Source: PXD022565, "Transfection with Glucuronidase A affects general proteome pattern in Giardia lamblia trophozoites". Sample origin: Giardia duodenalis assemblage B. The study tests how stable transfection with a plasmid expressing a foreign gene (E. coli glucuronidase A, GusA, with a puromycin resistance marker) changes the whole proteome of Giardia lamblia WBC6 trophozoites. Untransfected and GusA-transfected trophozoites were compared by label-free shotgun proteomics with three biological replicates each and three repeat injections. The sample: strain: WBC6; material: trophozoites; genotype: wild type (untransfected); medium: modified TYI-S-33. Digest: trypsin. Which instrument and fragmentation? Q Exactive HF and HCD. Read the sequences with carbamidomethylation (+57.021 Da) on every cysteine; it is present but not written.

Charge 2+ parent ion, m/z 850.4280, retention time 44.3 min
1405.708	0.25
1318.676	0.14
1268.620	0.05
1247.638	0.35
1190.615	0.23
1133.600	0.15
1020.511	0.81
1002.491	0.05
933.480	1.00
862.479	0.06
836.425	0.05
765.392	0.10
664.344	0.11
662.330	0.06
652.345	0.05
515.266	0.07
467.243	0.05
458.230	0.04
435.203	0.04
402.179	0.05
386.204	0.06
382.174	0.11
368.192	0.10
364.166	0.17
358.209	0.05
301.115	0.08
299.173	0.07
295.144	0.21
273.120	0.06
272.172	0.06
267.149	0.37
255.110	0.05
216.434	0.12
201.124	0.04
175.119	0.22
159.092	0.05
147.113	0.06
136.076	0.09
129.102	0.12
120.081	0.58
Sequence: FFSAGGLSPATGGFIDR
Confidence: confident, 99%
PTMs: none | Elemental formula: C78H114N20O23 | Intensity explained: 83% | Cleavages seen: 11 of 16 | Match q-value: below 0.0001 | Order taken from the database: G12-D16
Assignments: 120.081 = F immonium | 175.119 = y1 | 201.124 = internal LS | 267.149 = a2 | 273.120 = y2-NH3 | 295.144 = b2 | 299.173 = internal AGGL | 364.166 = b3-H2O | 382.174 = b3 | 386.204 = y3-NH3 | 435.203 = b4-H2O | 467.243 = y9++ | 662.330 = b7-H2O | 664.344 = y6 | 765.392 = y7 | 836.425 = y8 | 933.480 = y9 | 1002.491 = y10-H2O | 1020.511 = y10 | 1133.600 = y11 | 1190.615 = y12 | 1247.638 = y13 | 1318.676 = y14 | 1405.708 = y15